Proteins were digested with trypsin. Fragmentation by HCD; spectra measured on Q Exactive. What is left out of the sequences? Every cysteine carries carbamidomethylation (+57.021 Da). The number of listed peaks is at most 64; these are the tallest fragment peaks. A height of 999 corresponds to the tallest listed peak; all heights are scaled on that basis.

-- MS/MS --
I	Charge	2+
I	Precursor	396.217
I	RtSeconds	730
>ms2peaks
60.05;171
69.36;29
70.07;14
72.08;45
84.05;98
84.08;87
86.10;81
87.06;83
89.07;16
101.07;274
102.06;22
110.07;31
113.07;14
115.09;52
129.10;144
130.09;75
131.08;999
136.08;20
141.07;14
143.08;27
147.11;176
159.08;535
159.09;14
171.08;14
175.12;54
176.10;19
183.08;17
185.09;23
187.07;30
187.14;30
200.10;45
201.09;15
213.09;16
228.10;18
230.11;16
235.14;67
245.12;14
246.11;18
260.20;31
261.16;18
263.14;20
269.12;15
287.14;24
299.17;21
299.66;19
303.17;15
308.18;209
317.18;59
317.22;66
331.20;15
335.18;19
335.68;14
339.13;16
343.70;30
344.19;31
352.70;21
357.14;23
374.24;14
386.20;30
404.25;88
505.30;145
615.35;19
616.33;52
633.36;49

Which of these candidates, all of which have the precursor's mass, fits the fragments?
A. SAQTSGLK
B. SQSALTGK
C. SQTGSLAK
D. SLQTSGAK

Answer: A
The number of matched b and y ions is 10 for A, 2 for B, 2 for C and 2 for D.

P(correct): 99%
Fragment annotation: 60.05 (a1), 84.05 (Imm-Q-NH3), 84.08 (Imm-K-NH3), 86.10 (Imm-L/I), 101.07 (Imm-Q), 129.10 (y1-H2O), 130.09 (y1-NH3), 131.08 (a2), 141.07 (b2-H2O), 147.11 (y1), 159.08 (b2), 200.10 (int. AQ), 228.10 (int. TSG-H2O), 230.11 (int. QT), 246.11 (int. TSG), 260.20 (y2), 269.12 (b3-H2O), 287.14 (b3), 308.18 (y6-H2O^2+), 317.18 (y6^2+), 317.22 (y3), 343.70 (y7-H2O^2+), 344.19 (y7-NH3^2+), 352.70 (y7^2+), 404.25 (y4), 505.30 (y5), 615.35 (y6-H2O), 616.33 (y6-NH3), 633.36 (y6)